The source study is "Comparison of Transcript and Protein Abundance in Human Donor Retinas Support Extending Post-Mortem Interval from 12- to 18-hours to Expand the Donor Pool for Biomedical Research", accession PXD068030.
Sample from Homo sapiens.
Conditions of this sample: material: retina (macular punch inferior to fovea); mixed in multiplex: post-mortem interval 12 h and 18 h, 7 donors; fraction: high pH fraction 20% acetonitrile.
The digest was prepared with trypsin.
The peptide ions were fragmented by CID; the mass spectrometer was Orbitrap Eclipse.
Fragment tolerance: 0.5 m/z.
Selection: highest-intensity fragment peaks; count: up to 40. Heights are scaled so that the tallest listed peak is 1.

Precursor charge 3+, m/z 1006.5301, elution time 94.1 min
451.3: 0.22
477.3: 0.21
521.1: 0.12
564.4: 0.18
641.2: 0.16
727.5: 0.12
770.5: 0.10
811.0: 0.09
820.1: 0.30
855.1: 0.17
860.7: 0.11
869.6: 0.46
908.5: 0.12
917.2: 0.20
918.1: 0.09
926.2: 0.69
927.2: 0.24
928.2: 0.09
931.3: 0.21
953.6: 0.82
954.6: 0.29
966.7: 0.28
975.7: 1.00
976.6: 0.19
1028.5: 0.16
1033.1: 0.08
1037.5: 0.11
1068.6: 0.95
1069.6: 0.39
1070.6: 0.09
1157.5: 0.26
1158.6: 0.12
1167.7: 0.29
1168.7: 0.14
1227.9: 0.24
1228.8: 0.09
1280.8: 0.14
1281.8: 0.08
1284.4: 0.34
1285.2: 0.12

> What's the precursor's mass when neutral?
In daltons, 3016.568, from (m/z − 1.00728) × 3.

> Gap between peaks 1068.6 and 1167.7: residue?
They sit 99.1 apart, and that matches valine (V) (residue mass 99.1).

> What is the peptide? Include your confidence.
DFVDHVDTVEPIDGVVLVDPEYLK[TMTpro]
Probability: 0.99

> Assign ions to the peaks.
975.7 (b18++); 1068.6 (y6+); 953.6 (y5+); 926.2 (b17++); 869.6 (b16++); 1069.6 (y6+ isotope); 1284.4 (b23++); 820.1 (b15++); 1167.7 (y7+); 954.6 (y5+ isotope); 966.7 (b18-H2O++); 1157.5 (b10+); 1227.9 (b22++); 451.3 (y1+); 931.3 (y14++); 477.3 (b4+ or y5++); 917.2 (b17-H2O++); 564.4 (y2+); 1028.5 (b9+); 1280.8 (y8+); 1168.7 (y7+ isotope); 727.5 (y3+); 1158.6 (b10+ isotope); 860.7 (b16-H2O++); 770.5 (b14++); 811.0 (b15-H2O++); 1033.1 (b19++); 1281.8 (y8+ isotope)

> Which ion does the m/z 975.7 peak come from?
The ion b18++ gives the peak at m/z 975.7; it corresponds to the first 18 residues (DFVDHVDTVEPIDGVVLV), charge 2+.

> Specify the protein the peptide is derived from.
Arrestin-C (ARR3, P36575), residues 22 to 45.

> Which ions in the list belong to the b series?
b9, b10, b14, b15, b16, b17, b18, b19, b22 and b23.